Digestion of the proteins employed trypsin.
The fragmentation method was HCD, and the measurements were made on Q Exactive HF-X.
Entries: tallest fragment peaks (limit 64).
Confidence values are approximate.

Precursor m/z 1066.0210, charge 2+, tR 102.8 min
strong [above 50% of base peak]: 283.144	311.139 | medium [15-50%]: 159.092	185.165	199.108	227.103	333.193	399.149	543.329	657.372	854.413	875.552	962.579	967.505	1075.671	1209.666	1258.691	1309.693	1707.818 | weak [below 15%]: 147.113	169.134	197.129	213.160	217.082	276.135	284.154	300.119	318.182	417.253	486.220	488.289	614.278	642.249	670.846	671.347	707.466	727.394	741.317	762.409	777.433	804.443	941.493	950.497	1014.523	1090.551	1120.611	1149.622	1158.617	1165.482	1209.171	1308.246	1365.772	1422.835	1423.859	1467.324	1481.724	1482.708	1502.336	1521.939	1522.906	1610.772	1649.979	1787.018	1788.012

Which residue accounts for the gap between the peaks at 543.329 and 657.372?
For a gap of 114.043, the match is asparagine (N), with residue mass 114.043.

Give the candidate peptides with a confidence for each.
YFIPEGDGWVYFNPLWK
How sure: 0.99
Also possible: none found

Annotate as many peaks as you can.
311.139 = b_2; 283.144 = a_2; 543.329 = y_4; 967.505 = y_7; 1707.818 = y_14; 854.413 = y_14++; 399.149 = int PEGD; 333.193 = y_2; 159.092 = imm W; 227.103 = int PE; 657.372 = y_5; 199.108 = int PE-CO; 1481.724 = y_12; 642.249 = int PEGDGW; 804.443 = y_6; 147.113 = y_1; 1610.772 = y_13